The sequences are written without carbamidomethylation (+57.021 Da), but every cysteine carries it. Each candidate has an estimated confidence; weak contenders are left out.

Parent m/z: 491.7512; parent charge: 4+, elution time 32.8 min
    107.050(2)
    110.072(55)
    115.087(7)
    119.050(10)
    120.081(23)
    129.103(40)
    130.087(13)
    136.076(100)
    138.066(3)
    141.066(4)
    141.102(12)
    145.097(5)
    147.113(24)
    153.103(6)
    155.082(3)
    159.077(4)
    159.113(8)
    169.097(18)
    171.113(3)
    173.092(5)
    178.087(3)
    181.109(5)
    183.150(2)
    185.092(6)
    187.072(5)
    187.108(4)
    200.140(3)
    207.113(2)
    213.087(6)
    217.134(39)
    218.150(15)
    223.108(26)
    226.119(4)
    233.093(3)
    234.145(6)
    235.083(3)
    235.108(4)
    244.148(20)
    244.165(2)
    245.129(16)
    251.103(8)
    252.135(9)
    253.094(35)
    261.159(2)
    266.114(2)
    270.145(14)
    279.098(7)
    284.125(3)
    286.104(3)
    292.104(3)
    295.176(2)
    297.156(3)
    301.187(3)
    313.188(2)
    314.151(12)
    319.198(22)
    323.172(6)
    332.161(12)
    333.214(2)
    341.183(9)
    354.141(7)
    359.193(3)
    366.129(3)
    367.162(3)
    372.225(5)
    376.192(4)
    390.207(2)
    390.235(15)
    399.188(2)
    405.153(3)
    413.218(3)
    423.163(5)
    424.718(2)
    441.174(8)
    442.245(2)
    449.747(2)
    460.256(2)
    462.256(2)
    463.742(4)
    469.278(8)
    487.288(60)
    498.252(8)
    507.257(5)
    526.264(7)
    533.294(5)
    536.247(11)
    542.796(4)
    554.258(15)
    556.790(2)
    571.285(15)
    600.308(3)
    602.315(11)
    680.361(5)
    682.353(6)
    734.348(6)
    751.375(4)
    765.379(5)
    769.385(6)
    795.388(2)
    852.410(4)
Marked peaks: H immonium (110.072), F immonium (120.081), y1-H2O (129.103), y1-NH3 (130.087), Y immonium (136.076), int PA-CO (141.102), int AT-CO (145.097), y1 (147.113), int AT-H2O (155.082), int PA (169.097), int AT (173.092), int DP-CO (185.092), y4-NH3 2+ (187.108), y2-H2O (200.140), int FS-CO (207.113), int DP (213.087), int PF-CO (217.134), y2 (218.150), int SY-CO (223.108), int SY-H2O (233.093), b2-H2O (235.083), int FS (235.108), y5 2+ (244.148), int PF (245.129), int SY (251.103), int PAT-H2O (252.135), b2 (253.094), int PAT (270.145), int YD (279.098), int DPA (284.125), y3-H2O (301.187), int PFS-H2O (314.151), y3 (319.198), int PFS (332.161), int PATA (341.183), b3 (354.141), int SYD (366.129), y4-H2O (372.225), b7 2+ (390.207), y4 (390.235), b4-H2O (423.163), b4 (441.174), int KPFS (460.256), b8 2+ (463.742), y5-H2O (469.278), y5 (487.288), b9-H2O 2+ (498.252), b9 2+ (507.257), a5 (526.264), b5-H2O (536.247), b5 (554.258), b10 2+ (556.790), b11 2+ (600.308), y6 (602.315), b6 (682.353), y7 (765.379), y8 (852.410)
Match: HDTSLKPFSVSYDPATAK (very high)
Mods: none; Chemical formula: C88H134N22O29; Cleavages seen: 16 of 17; Protein match: Carbonic anhydrase 1 (CA1, P00917); Residues: 41-58; Measured neutral mass: 1962.976 Da

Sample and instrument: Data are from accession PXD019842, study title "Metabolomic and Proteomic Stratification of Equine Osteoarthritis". The biological source of the sample is Equus caballus. Recorded for this sample: material: synovial fluid; extract: native (no depletion). Peptides were produced with trypsin as the protease. The peptides were measured on Q Exactive.